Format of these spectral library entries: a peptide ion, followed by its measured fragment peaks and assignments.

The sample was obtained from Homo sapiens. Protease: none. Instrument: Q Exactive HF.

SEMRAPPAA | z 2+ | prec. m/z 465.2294
70.066(39) [imm(P)]
90.056(12) [y1]
102.056(2) [imm(E)]
104.053(4) [imm(M)]
126.055(3)
141.103(3) [internal AP-CO]
154.050(3)
169.098(5) [internal AP]
171.077(4)
189.087(13) [a2]
208.660(2)
208.672(4)
213.124(1)
217.083(10) [b2]
258.145(10) [y3]
266.151(1) [internal APP]
274.136(1)
284.139(1)
288.150(1) [internal MR]
293.144(1)
313.142(1)
313.658(1)
318.650(3)
322.664(8)
337.187(1) [y4-H2O]
355.198(9) [y4]
371.691(1)
420.705(3) [b8++]
470.219(3)
504.226(11) [b4]
547.267(4) [a5]
557.249(2) [b5-H2O]
570.318(1)
575.263(48) [b5]
582.340(4) [y6]
585.284(1)
596.334(2)
601.277(12)
613.276(2)
624.330(2)
654.303(20) [b6-H2O]
672.315(100) [b6]
698.329(11)
713.377(20) [y7]
717.364(3)
723.362(6)
741.372(11) [a7]
751.356(15) [b7-H2O]
769.367(46) [b7]
800.961(1)
811.147(1)
812.408(6) [a8]
840.403(5) [b8]
Est. probability: 0.99

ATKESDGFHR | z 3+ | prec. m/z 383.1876
83.061(3)
83.698(3)
83.705(11)
84.045(7) [imm(E-H2O)]
84.081(44) [imm(K-NH3)]
86.097(11)
100.076(15)
104.107(6)
110.060(3)
110.072(15) [imm(H)]
116.071(11)
120.081(27) [imm(F)]
127.087(4)
129.102(56)
130.086(9)
130.775(7)
130.788(12)
130.802(8)
136.076(7)
138.055(6)
145.097(10) [a2]
147.113(4)
173.092(6) [b2]
175.119(19) [y1]
177.102(7)
184.074(100)
185.115(11)
210.153(3)
220.974(3)
230.126(3) [y3++]
239.086(6)
239.648(20)
255.081(3)
267.081(9)
274.013(3)
283.076(3)
285.090(3)
295.111(8)
305.982(3)
309.154(3)
312.178(33) [y2]
313.122(4)
320.150(11)
337.123(27)
339.136(9)
355.134(17)
356.239(3)
357.148(12)
359.667(3) [y6++]
400.739(4)
424.188(4) [y7++]
459.246(3) [y3]
474.273(3)
479.228(3) [y8-H2O++]
488.791(3)
516.268(35) [y4]
531.758(3)
569.300(3)
631.290(3) [y5]
673.291(4)
718.325(24) [y6]
829.354(29) [y7-H2O]
847.368(26) [y7]
975.465(10) [y8]
Est. probability: 0.99

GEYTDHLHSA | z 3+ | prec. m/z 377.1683
84.045(21) [imm(E-H2O)]
86.097(6) [imm(L/I)]
96.045(7)
102.055(27) [imm(E)]
110.072(21) [imm(H)]
124.040(16)
129.103(3)
136.076(100) [imm(Y)]
141.066(72)
142.050(2)
159.077(64) [a2]
170.045(3)
177.087(23) [y2]
181.102(2)
182.082(6)
187.072(20) [b2]
192.102(16)
202.087(2)
209.227(6)
225.099(5) [internal HS]
231.098(5)
237.124(19) [internal YT-CO]
247.108(16) [internal YT-H2O]
251.151(7) [internal HL]
253.095(3) [internal DH]
265.119(6) [internal YT]
273.643(3) [y5-H2O++]
282.648(10) [y5++]
288.648(3)
293.114(3) [internal EY]
296.135(10) [y3-H2O]
314.146(16) [y3]
346.160(2)
354.142(3) [internal TDH]
366.180(4) [internal DHL]
372.675(2)
384.177(10)
409.220(3) [y4-H2O]
418.689(3)
425.695(6)
427.230(8) [y4]
427.693(7)
436.698(3)
461.281(2)
463.213(11) [y8-H2O++]
467.225(7) [internal TDHL]
475.242(3) [internal HLHS]
489.211(2)
503.236(3) [internal DHLH]
517.201(3) [internal YTDH]
564.290(8) [y5]
576.288(3)
604.283(3)
628.240(3)
630.290(10)
661.305(7) [y6-H2O]
679.316(28) [y6]
708.727(2)
733.930(2)
739.350(21)
753.403(36)
762.352(20) [y7-H2O]
780.365(58) [y7]
943.429(26) [y8]
Est. probability: 0.99

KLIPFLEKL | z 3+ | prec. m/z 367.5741
84.082(44) [imm(K-NH3)]
86.097(53) [imm(L/I)]
94.479(4)
96.584(4)
111.516(4)
120.081(100) [imm(F)]
128.667(4)
129.103(50)
181.134(19)
181.414(5)
189.291(5)
197.165(7)
216.571(5)
240.135(23)
244.214(10)
260.197(24) [y2]
276.263(5)
277.217(46)
324.076(6)
327.079(9)
337.260(20) [b3-H2O]
344.936(10)
355.271(32) [b3]
389.241(8) [y3]
414.501(7)
452.323(25) [b4]
502.324(11) [y4]
599.392(7) [b5]
800.533(9)
1103.628(26)
Est. probability: 0.99